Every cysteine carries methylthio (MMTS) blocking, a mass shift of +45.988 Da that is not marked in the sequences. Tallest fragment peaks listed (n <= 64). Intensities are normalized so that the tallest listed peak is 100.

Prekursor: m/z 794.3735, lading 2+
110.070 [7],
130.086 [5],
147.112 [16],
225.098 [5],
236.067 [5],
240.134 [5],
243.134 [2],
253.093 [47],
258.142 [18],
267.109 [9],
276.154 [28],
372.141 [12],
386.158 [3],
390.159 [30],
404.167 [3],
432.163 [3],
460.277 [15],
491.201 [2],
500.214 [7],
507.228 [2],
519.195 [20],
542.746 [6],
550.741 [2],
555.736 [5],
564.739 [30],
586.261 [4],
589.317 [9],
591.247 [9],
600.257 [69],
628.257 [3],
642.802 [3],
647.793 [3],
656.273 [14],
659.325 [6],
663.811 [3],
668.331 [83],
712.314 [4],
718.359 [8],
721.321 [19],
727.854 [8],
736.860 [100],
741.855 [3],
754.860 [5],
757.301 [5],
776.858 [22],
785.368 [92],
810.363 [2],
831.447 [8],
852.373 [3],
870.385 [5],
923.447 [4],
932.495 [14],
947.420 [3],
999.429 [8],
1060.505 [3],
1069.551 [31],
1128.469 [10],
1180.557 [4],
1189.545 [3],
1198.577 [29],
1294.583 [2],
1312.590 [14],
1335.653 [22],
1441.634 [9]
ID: DHHEHTLEEALEK
Assignment confidence: confident
Modifications: none | Calculated monoisotopic mass: 1586.7325 Da | Precursor error: -0.0 ppm | Intensity explained: 83% | Bond coverage: 11 of 12 | From protein: F-BAR domain-containing protein (HPBE_LOCUS9834, A0A3P7ZEG5) | Taxon: Heligmosomoides polygyrus | Observed mass: 1586.732 Da | Order not fixed by the main ion series: H3-E4
Identified fragments:
| m/z | ion |
|---|---|
| 147.112 | y1 |
| 276.154 | y2 |
| 460.277 | y4 |
| 589.317 | y5 |
| 718.359 | y6 |
| 831.447 | y7 |
| 932.495 | y8 |
| 1069.551 | y9 |
| 1335.653 | y11 |
| 668.331 | y11^2 |
| 736.860 | y12^2 |
| 253.093 | b2 |
| 519.195 | b4 |
| 757.301 | b6 |
| 870.385 | b7 |
| 999.429 | b8 |
| 500.214 | b8^2 |
| 1128.469 | b9 |
| 564.739 | b9^2 |
| 600.257 | b10^2 |
| 1312.590 | b11 |
| 1441.634 | b12 |
| 721.321 | b12^2 |
| 130.086 | y1-NH3 |
| 258.142 | y2-H2O |
| 659.325 | y11-H2O^2 |
| 727.854 | y12-H2O^2 |
| 372.141 | b3-H2O |
| 852.373 | b7-H2O |
| 555.736 | b9-H2O^2 |
| 591.247 | b10-H2O^2 |
| 1294.583 | b11-H2O |
| 647.793 | b11-H2O^2 |
| 712.314 | b12-H2O^2 |
| 225.098 | a2 |
| 491.201 | a4 |
| 785.368 | p-H2O^2 |
| 243.134 | int LE |
| 267.109 | int HE |
| 386.158 | int HHE-H2O |
| 404.167 | int HHE |
| 110.070 | immonium H |

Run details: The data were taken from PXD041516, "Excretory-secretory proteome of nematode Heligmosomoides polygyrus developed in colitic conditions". Sampled organism(s): Heligmosomoides polygyrus bakeri. Sample conditions: material: excretory-secretory products; time: L4 stage (6 days post infection). Digested with trypsin. For these measurements the instrument was LTQ Orbitrap Elite.